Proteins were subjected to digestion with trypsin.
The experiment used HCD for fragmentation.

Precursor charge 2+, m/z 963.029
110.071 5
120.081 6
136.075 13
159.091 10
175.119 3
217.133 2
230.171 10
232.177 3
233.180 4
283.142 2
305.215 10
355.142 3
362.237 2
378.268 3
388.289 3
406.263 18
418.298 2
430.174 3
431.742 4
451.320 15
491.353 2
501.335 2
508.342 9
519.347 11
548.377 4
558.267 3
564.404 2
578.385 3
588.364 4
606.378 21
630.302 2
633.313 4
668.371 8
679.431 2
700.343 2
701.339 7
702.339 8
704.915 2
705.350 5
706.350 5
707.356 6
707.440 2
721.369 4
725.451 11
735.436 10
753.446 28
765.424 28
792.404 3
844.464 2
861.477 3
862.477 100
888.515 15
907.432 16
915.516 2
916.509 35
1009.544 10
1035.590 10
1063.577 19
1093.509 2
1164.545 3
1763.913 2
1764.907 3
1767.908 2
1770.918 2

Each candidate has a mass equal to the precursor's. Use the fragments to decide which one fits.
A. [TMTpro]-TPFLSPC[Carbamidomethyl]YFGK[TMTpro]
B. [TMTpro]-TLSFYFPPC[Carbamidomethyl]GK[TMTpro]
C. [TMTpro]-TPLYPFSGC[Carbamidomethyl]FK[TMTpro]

Answer: B
Count of matched b and y ions: 3 for A, 13 for B and 2 for C.

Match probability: 0.99
Matched peaks: 862.477 (y5), 916.509 (b5), 753.446 (b4), 765.424 (y4), 606.378 (b3), 1063.577 (b6), 406.263 (b1), 451.320 (y1), 888.515 (a5), 136.075 (Y immonium), 519.347 (b2), 725.451 (a4), 735.436 (b4-H2O), 305.215 (intact tag), 1009.544 (y6), 508.342 (y2), 668.371 (y3), 120.081 (F immonium), 431.742 (y5++), 588.364 (b3-H2O), 378.268 (a1), 355.142 (internal-PPC[Carbamidomethyl]), 578.385 (a3), 491.353 (a2), 501.335 (b2-H2O)